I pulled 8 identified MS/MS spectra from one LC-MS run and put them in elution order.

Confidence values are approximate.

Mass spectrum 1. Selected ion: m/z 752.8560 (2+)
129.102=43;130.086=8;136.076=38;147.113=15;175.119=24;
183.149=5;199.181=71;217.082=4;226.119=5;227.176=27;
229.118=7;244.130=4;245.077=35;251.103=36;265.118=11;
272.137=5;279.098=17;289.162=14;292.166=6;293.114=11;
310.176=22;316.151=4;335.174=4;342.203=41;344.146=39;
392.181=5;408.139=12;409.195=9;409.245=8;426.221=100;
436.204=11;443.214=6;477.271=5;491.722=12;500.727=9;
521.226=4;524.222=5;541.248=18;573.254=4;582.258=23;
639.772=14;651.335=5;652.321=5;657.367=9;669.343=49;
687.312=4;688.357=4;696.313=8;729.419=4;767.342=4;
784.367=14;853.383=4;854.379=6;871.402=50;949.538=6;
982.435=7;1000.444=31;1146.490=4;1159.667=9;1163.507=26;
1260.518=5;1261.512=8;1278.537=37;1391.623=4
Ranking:
* LLDYESDKDHNR: confident, 99%
PTMs: none | Chemical formula: C63H97N19O24 | Calculated mass: 1503.6954 Da | Bond coverage: 11 of 11 | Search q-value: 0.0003 | Source protein: glutamate formimidoyltransferase (TDE_0296, Q73QZ7) | Measured neutral mass: 1503.697 Da
Fragment matches: 136.076 [imm(Y)], 175.119 [y1], 199.181 [a2], 217.082 [int ES], 227.176 [b2], 229.118 [int LD], 244.130 [int DK], 251.103 [int DY-28], 265.118 [int YE-28], 272.137 [y2-17], 279.098 [int DY], 289.162 [y2], 293.114 [int YE], 342.203 [b3], 392.181 [int LDY], 408.139 [int DYE], 409.195 [y3-17], 426.221 [y3], 436.204 [y7(2+)], 491.722 [y8-18(2+)], 500.727 [y8(2+)], 521.226 [int LDYE], 524.222 [y4-17], 541.248 [y4], 573.254 [y9-18(2+)], 582.258 [y9(2+)], 639.772 [y10(2+)], 651.335 [y5-18], 652.321 [y5-17], 669.343 [y5], 687.312 [y11-18(2+)], 696.313 [y11(2+)], 767.342 [y6-17], 784.367 [y6], 854.379 [y7-17], 871.402 [y7], 982.435 [y8-18], 1000.444 [y8], 1146.490 [y9-17], 1163.507 [y9], 1260.518 [y10-18], 1261.512 [y10-17], 1278.537 [y10], 1391.623 [y11]

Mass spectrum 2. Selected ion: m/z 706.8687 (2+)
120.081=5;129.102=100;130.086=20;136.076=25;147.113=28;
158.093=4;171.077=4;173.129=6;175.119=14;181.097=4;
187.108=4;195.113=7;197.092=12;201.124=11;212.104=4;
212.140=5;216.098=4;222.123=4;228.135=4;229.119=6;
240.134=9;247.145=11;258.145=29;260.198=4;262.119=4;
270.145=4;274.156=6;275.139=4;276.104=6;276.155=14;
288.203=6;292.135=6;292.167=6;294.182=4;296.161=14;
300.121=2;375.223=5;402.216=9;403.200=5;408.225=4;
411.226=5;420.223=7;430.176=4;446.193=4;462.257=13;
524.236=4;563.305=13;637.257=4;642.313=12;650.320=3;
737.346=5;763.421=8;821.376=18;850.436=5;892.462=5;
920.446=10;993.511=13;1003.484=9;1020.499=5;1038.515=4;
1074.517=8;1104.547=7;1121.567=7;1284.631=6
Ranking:
* KYQTESLTSVEK: confident, 99%
PTMs: none | Chemical formula: C61H101N15O23 | Calculated mass: 1411.7195 Da | Bond coverage: 11 of 11 | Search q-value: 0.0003 | Source protein: Cell filamentation protein Fic (TDE_0367, Q73QS6) | Measured neutral mass: 1411.723 Da
Fragment matches: 129.102 [y1-18], 130.086 [y1-17], 136.076 [imm(Y)], 147.113 [y1], 173.129 [int SL-28], 187.108 [int SV], 201.124 [int SL], 229.119 [int VE], 258.145 [y2-18], 274.156 [b2-18], 275.139 [b2-17], 276.155 [y2], 292.167 [b2], 375.223 [y3], 402.216 [b3-18], 403.200 [b3-17], 420.223 [b3], 462.257 [y4], 563.305 [y5], 650.320 [b5], 737.346 [b6], 763.421 [y7], 850.436 [b7], 892.462 [y8], 993.511 [y9], 1020.499 [b9-18], 1038.515 [b9], 1104.547 [y10-17], 1121.567 [y10], 1284.631 [y11]

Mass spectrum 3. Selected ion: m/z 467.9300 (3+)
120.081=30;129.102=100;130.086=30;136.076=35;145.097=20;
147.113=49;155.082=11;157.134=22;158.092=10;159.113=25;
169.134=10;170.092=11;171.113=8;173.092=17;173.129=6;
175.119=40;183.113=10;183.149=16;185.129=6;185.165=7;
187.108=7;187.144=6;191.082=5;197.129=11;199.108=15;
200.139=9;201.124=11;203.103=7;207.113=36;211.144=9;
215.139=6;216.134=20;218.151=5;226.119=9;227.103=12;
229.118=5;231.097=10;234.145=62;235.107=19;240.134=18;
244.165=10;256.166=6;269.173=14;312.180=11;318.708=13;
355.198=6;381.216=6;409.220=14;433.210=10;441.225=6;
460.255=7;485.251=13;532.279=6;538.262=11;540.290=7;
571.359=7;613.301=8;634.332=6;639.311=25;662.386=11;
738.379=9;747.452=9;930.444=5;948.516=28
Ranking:
* VPEKPIVTEAYR: confident, 99%
PTMs: none | Chemical formula: C64H104N16O19 | Calculated mass: 1400.7664 Da | Bond coverage: 7 of 11 | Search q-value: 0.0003 | Source protein: Methyl-accepting chemotaxis protein (TDE_2142, Q73KS5) | Measured neutral mass: 1400.768 Da
Fragment matches: 136.076 [imm(Y)], 158.092 [y1-17], 169.134 [a2], 175.119 [y1], 197.129 [b2], 409.220 [y3], 538.262 [y4], 639.311 [y5], 738.379 [y6], 948.516 [y8]

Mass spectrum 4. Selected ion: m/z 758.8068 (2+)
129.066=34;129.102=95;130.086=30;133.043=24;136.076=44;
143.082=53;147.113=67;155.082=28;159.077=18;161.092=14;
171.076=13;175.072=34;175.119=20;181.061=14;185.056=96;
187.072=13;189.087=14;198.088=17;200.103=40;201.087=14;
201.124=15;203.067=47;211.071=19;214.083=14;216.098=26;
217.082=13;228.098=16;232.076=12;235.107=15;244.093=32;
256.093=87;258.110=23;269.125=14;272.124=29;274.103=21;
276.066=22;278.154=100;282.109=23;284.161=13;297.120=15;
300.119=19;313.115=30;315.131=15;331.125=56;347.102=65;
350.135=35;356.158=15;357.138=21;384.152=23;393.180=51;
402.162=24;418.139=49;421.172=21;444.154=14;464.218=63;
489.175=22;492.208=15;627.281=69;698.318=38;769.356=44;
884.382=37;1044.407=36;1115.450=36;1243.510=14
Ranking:
* DSAGAAC[+57.0215]DAAYADMK: confident, 99%
PTMs: carbamidomethylation on C7 | Chemical formula: C60H93N17O25S2 | Calculated mass: 1515.5970 Da | Bond coverage: 13 of 14 | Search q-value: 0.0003 | Source protein: Lipoprotein, putative (TDE_0833, Q73PG6) | Measured neutral mass: 1515.599 Da
Fragment matches: 129.066 [int AG], 129.102 [y1-18], 130.086 [y1-17], 133.043 [imm(C(cam))], 136.076 [imm(Y)], 143.082 [int AA], 147.113 [y1], 159.077 [int SA], 175.072 [a2], 185.056 [b2-18], 187.072 [int DA], 198.088 [int SAG-18], 200.103 [int AGA], 203.067 [b2], 216.098 [int SAG], 232.076 [int AC[+57.0215]], 235.107 [int AY], 256.093 [b3-18], 258.110 [int DAA], 274.103 [b3], 276.066 [int C[+57.0215]D], 278.154 [y2], 313.115 [b4-18], 331.125 [b4], 347.102 [int AC[+57.0215]D], 350.135 [int YAD], 384.152 [b5-18], 393.180 [y3], 402.162 [b5], 418.139 [int AAC[+57.0215]D], 421.172 [int DAAY], 464.218 [y4], 627.281 [y5], 698.318 [y6], 769.356 [y7], 884.382 [y8], 1044.407 [y9], 1115.450 [y10], 1243.510 [y12]

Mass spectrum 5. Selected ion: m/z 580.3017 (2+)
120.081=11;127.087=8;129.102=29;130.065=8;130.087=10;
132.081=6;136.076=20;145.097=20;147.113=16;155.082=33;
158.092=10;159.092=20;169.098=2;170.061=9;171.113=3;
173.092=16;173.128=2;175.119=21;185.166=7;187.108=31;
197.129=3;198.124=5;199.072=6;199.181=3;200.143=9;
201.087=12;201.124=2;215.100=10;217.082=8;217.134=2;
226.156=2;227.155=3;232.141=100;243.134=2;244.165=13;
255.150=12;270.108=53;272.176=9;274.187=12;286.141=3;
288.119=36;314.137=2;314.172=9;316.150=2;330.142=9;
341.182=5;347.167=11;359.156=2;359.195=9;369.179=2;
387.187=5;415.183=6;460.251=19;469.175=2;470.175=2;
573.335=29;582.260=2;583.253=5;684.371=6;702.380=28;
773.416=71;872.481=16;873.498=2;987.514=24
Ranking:
* ATDVAEIIDGR: confident, 99%
PTMs: none | Chemical formula: C48H82N14O19 | Calculated mass: 1158.5881 Da | Bond coverage: 9 of 10 | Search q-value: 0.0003 | Source protein: Methyl-accepting chemotaxis protein (TDE_0178, Q73RB3) | Measured neutral mass: 1158.589 Da
Fragment matches: 145.097 [a2], 155.082 [b2-18], 158.092 [y1-17], 171.113 [int VA], 173.092 [b2], 175.119 [y1], 199.072 [int TD-18], 201.087 [int AE], 217.082 [int TD], 232.141 [y2], 243.134 [int EI], 270.108 [b3-18], 286.141 [int DVA], 288.119 [b3], 314.172 [int AEI], 316.150 [int TDV], 330.142 [y3-17], 347.167 [y3], 359.195 [a4], 369.179 [b4-18], 387.187 [b4], 415.183 [int DVAE], 460.251 [y4], 573.335 [y5], 684.371 [y6-18], 702.380 [y6], 773.416 [y7], 872.481 [y8], 987.514 [y9]

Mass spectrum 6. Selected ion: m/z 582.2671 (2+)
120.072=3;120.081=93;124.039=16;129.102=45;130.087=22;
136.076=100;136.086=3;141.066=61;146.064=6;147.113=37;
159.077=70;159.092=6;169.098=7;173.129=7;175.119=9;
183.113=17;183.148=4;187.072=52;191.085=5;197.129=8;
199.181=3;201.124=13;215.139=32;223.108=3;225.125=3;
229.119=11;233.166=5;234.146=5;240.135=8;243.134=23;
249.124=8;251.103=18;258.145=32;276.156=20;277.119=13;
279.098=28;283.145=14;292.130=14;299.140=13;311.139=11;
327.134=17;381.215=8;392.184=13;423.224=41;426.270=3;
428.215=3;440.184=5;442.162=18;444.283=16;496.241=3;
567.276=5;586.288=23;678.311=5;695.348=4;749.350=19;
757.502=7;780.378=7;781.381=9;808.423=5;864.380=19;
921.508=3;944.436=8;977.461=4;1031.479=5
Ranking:
* GELDYYFEK: confident, 99%
PTMs: none | Chemical formula: C55H74N10O18 | Calculated mass: 1162.5183 Da | Bond coverage: 7 of 8 | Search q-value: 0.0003 | Source protein: Uncharacterized protein (TDE_1327, Q73N29) | Measured neutral mass: 1162.520 Da
Fragment matches: 120.081 [imm(F)], 129.102 [y1-18], 130.087 [y1-17], 136.076 [imm(Y)], 147.113 [y1], 159.077 [a2], 187.072 [b2], 201.124 [int LD-28], 215.139 [int EL-28], 225.125 [int EL-18], 229.119 [int LD], 243.134 [int EL], 249.124 [int FE-28], 251.103 [int DY-28], 258.145 [y2-18], 276.156 [y2], 277.119 [int FE], 279.098 [int DY], 283.145 [int YF-28], 299.140 [int YY-28], 311.139 [int YF], 327.134 [int YY], 392.184 [int LDY], 423.224 [y3], 440.184 [int YFE], 442.162 [int DYY], 586.288 [y4], 749.350 [y5], 864.380 [y6], 977.461 [y7]

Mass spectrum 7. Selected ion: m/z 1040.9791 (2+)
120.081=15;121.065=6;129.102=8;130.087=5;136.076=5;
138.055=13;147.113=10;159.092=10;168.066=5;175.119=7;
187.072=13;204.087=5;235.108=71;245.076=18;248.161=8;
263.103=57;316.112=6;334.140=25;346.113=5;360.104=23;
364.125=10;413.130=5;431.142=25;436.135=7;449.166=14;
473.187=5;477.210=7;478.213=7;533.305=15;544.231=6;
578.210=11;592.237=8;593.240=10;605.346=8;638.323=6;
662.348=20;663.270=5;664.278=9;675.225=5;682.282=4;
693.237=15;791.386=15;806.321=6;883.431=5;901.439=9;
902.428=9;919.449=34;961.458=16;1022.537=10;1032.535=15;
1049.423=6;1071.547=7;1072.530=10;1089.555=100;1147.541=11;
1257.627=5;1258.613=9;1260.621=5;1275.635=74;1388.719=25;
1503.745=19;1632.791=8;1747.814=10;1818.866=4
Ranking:
* DFADEDLWGIQEERETK: confident, 99%
PTMs: none | Chemical formula: C90H133N23O34 | Calculated mass: 2079.9385 Da | Bond coverage: 14 of 16 | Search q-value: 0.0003 | Source protein: Flagellar filament outer layer protein (flaA, Q73M00) | Measured neutral mass: 2079.944 Da
Fragment matches: 120.081 [imm(F)], 129.102 [y1-18], 130.087 [y1-17], 147.113 [y1], 159.092 [imm(W)], 187.072 [int AD], 235.108 [a2], 245.076 [int DE], 248.161 [y2], 263.103 [b2], 316.112 [int ADE], 334.140 [b3], 360.104 [int DED], 431.142 [int ADED], 449.166 [b4], 473.187 [int DEDL], 533.305 [y4], 578.210 [b5], 638.323 [y10(2+)], 662.348 [y5], 675.225 [b6-18], 693.237 [b6], 791.386 [y6], 806.321 [b7], 901.439 [y7-18], 902.428 [y7-17], 919.449 [y7], 1032.535 [y8], 1049.423 [b9], 1071.547 [y9-18], 1072.530 [y9-17], 1089.555 [y9], 1257.627 [y10-18], 1258.613 [y10-17], 1275.635 [y10], 1388.719 [y11], 1503.745 [y12], 1632.791 [y13], 1747.814 [y14], 1818.866 [y15]

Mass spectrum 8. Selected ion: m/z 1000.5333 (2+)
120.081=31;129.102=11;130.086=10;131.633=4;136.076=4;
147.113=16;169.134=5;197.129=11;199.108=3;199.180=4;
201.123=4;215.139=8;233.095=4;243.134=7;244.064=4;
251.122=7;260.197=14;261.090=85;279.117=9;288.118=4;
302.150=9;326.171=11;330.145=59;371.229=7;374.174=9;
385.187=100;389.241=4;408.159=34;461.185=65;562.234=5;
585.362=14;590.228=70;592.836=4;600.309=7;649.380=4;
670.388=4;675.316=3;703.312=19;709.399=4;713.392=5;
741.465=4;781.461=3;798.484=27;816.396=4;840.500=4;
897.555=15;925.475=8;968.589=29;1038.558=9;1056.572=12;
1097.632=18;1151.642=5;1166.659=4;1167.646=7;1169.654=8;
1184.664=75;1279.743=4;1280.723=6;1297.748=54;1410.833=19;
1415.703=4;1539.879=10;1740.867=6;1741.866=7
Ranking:
* [-17.0265]-QAFMEIISEAVGRPVEIK: confident, 99%
PTMs: cyclisation to pyroglutamate on the N-terminus | Chemical formula: C90H146N22O27S | Calculated mass: 1999.0448 Da | Bond coverage: 14 of 17 | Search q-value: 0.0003 | Source protein: Lipoprotein, putative (TDE_1356, Q73N00) | Measured neutral mass: 1999.052 Da
Fragment matches: 120.081 [imm(F)], 129.102 [y1-18], 130.086 [y1-17], 147.113 [y1], 169.134 [int PV-28], 197.129 [int PV], 201.123 [int IS], 215.139 [int EI-28], 233.095 [int ME-28], 243.134 [int EI], 251.122 [int FM-28], 260.197 [y2], 261.090 [int ME], 279.117 [int FM], 288.118 [int SEA], 302.150 [a3], 326.171 [int PVE], 330.145 [b3], 371.229 [y3-18], 374.174 [int MEI], 389.241 [y3], 408.159 [int FME], 461.185 [b4], 562.234 [a5], 585.362 [y5], 590.228 [b5], 592.836 [y11(2+)], 649.380 [y12(2+)], 675.316 [a6], 703.312 [b6], 741.465 [y6], 781.461 [y7-17], 798.484 [y7], 816.396 [b7], 897.555 [y8], 968.589 [y9], 1097.632 [y10], 1166.659 [y11-18], 1167.646 [y11-17], 1184.664 [y11], 1279.743 [y12-18], 1280.723 [y12-17], 1297.748 [y12], 1410.833 [y13], 1415.703 [b13], 1539.879 [y14], 1740.867 [b16], 1741.866 [b16 13C]

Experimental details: This one is from Treponema denticola ATCC 35405. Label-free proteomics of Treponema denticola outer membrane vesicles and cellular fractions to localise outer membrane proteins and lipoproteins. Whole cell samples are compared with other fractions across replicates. SDS-PAGE for 6 min, in-gel trypsin digestion, Orbitrap (Q Exactive) LC-MS/MS, label-free quantification with MaxQuant. The sample: strain: ATCC 35405. The peptides come from proteins digested with trypsin. Fragment spectra were generated by HCD and measured on Q Exactive.